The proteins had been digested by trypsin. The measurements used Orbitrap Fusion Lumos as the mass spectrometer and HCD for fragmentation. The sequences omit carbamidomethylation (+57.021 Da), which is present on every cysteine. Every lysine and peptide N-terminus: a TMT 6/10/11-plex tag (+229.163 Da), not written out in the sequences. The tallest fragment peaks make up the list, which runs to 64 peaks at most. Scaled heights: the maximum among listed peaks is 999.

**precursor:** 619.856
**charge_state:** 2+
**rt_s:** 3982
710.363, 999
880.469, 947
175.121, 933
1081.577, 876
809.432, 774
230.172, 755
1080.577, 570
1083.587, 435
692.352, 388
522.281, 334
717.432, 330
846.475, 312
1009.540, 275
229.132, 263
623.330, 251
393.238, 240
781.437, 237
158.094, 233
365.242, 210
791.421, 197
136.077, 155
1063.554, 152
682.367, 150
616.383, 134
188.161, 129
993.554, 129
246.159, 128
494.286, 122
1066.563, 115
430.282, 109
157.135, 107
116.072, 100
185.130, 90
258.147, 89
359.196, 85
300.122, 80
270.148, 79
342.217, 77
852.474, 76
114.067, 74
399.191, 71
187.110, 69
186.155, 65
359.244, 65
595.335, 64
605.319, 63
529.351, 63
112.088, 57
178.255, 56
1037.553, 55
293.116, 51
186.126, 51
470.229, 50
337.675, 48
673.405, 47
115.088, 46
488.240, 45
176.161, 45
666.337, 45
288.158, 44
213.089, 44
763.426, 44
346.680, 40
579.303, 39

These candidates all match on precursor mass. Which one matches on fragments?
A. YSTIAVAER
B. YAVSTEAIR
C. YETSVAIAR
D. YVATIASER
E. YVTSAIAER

C

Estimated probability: 0.99
Assigned peaks: 112.088: imm(R-NH3) | 136.077: imm(Y) | 157.135: internal AI-CO | 158.094: y_1-NH3+ | 175.121: y_1+ | 185.130: internal AI | 187.110: internal SV | 229.132: y_2-NH3+ | 230.172: whole tag | 246.159: y_2+ | 258.147: internal SVA | 270.148: internal TSV-H2O | 288.158: internal TSV | 342.217: y_3-NH3+ | 359.196: internal TSVA | 359.244: y_3+ | 365.242: a_1+ | 393.238: b_1+ | 430.282: y_4+ | 494.286: a_2+ | 522.281: b_2+ | 529.351: y_5+ | 595.335: a_3+ | 605.319: b_3-H2O+ | 616.383: y_6+ | 623.330: b_3+ | 682.367: a_4+ | 692.352: b_4-H2O+ | 710.363: b_4+ | 717.432: y_7+ | 781.437: a_5+ | 791.421: b_5-H2O+ | 809.432: b_5+ | 846.475: y_8+ | 852.474: a_6+ | 880.469: b_6+ | 993.554: b_7+